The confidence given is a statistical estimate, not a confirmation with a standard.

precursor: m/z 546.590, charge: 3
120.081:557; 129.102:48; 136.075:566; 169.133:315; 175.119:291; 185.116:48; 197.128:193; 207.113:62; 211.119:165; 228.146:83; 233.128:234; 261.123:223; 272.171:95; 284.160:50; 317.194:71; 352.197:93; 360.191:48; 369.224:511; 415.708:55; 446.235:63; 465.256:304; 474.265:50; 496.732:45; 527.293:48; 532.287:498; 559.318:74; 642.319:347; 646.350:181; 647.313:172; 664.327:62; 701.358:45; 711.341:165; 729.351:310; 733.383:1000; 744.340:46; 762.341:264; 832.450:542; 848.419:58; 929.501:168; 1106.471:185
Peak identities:
* 175.119 = y1
* 272.171 = y2
* 369.224 = y3
* 185.116 = y3(2+)
* 532.287 = y4
* 647.313 = y5
* 762.341 = y6
* 228.146 = b2
* 527.293 = b5
* 642.319 = b6
* 729.351 = b7
* 1106.471 = b10
* 352.197 = y3-NH3
* 211.119 = b2-NH3
* 711.341 = b7-H2O
* 701.358 = a7
* 233.128 = int. YP-CO
* 261.123 = int. YP
* 120.081 = immonium F
* 136.075 = immonium Y
Candidate: ARPTTDSFDDYPPR
ID confidence: high
Close rivals: none
Modifications: none; Calculated mass: 1636.7481 Da; Matched intensity: 59%; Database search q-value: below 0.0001; Protein: Eukaryotic translation initiation factor 4B (Eif4b, Q8BGD9); Location: 201-214; Taxon: Mus musculus; Neutral mass: 1636.748 Da

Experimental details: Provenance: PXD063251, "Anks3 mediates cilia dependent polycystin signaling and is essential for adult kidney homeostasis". Species of origin: Mus musculus. The sample: strain: Pkd1 flox/flox; Pax8rtTA; TetOCre; material: primary kidney cell culture; extract: anti-Anks3 immunoprecipitate, 75 kDa gel band. For digestion, trypsin was used. Source instrument: Q Exactive Plus.